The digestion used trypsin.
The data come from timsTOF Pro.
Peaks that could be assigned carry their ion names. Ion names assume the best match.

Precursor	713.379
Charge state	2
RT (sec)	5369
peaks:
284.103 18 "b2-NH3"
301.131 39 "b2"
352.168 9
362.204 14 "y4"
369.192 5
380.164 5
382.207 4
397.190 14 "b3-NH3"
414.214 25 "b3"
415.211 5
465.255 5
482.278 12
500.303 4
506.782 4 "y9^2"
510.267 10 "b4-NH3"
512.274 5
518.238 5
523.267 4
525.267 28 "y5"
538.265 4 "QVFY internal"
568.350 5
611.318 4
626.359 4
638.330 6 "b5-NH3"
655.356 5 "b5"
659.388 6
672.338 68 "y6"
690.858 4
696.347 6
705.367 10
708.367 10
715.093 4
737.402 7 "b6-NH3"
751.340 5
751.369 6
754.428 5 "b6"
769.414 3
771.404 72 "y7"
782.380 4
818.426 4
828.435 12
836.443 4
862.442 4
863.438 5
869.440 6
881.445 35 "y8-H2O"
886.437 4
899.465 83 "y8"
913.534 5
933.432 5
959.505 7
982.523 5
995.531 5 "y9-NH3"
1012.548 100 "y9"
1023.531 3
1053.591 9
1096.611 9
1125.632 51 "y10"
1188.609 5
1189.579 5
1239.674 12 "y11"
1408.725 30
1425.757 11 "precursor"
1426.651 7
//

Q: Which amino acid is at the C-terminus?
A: Lysine, symbol K.

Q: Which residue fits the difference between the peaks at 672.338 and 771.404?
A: Gap: 99.066 | Match: valine (V) | Residue mass: 99.068

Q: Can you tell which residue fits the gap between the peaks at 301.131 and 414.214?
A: Spacing 113.083 -> leucine or isoleucine (L/I), residue mass 113.084.

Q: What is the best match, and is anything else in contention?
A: WNILQVFYGTGK, 99%

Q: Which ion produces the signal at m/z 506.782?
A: The peak at m/z 506.782 comes from y9^2, that is, the last 9 residues (LQVFYGTGK), charge 2+.

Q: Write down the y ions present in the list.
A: y4, y5, y6, y7, y8, y9, y10 and y11.